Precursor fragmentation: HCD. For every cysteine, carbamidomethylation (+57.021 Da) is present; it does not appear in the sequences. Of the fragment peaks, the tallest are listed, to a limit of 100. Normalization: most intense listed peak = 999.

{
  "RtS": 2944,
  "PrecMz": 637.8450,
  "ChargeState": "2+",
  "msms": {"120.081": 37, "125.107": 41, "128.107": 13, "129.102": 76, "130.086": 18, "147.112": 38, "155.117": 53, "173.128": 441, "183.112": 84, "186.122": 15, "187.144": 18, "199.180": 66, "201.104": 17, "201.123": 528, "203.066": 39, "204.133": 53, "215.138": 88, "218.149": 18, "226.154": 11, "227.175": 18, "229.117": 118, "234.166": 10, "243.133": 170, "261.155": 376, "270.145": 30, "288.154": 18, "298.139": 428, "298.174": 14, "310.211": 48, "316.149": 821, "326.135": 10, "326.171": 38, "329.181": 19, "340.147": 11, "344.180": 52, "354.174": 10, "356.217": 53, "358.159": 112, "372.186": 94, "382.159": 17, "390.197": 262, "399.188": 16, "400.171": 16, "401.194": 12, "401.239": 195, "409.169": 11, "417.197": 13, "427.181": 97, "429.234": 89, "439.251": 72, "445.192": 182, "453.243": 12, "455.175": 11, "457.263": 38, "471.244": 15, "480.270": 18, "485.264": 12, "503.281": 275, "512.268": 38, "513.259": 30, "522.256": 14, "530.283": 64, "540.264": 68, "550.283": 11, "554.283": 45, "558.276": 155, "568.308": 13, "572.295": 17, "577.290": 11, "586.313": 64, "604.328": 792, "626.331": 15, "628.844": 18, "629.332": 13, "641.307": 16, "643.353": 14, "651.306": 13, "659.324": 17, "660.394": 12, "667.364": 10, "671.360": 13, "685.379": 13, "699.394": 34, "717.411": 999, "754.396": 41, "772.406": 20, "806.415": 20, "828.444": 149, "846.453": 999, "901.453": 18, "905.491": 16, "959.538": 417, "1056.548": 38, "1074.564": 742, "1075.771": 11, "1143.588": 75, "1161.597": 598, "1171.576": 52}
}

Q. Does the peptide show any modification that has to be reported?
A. Modifications to report: none.

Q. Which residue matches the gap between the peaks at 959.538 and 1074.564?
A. It works out to 115.026, which fits aspartate (D) (residue mass 115.027).

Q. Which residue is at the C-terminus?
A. Lysine, i.e. K.

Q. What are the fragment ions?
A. 147.112 = y1 +K | 204.133 = y2 +G | 261.155 = y3 +G | 390.197 = y4 +E | 503.281 = y5 +L | 604.328 = y6 +T | 717.411 = y7 +I | 846.453 = y8 +E | 959.538 = y9 +L | 480.270 = y9²⁺ | 1074.564 = y10 +D | 1161.597 = y11 +S | 201.123 = b2 +LS | 316.149 = b3 +D | 429.234 = b4 +L | 558.276 = b5 +E | 671.360 = b6 +I | 772.406 = b7 +T | 129.102 = y1-H2O | 130.086 = y1-NH3 | 186.122 = y2-H2O | 372.186 = y4-H2O | 586.313 = y6-H2O | 828.444 = y8-H2O | 1056.548 = y10-H2O | 1143.588 = y11-H2O | 572.295 = y11-H2O²⁺ | 183.112 = b2-H2O | 298.139 = b3-H2O | 540.264 = b5-H2O | 754.396 = b7-H2O | 173.128 = a2 | 288.154 = a3 | 401.239 = a4 | 530.283 = a5 | 628.844 = parent-H2O²⁺ | 629.332 = parent-NH3²⁺ | 187.144 = int IT-CO | 203.066 = int SD | 215.138 = int IT | 229.117 = int DL | 243.133 = int LE | 326.171 = int EIT-H2O | 340.147 = int DLE-H2O | 344.180 = int EIT | 356.217 = int LEI | 358.159 = int DLE | 445.192 = int SDLE | 457.263 = int LEIT | 471.244 = int DLEI

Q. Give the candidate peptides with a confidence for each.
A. LSDLEITLEGGK
Conf.: 0.99
Alternative assignments: none

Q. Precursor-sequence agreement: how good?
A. Computed m/z 637.8456, giving -0.9 ppm error.

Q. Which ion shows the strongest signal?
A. m/z 717.411 is labelled y7, which refers to the last 7 residues (ITLEGGK), charge 1+.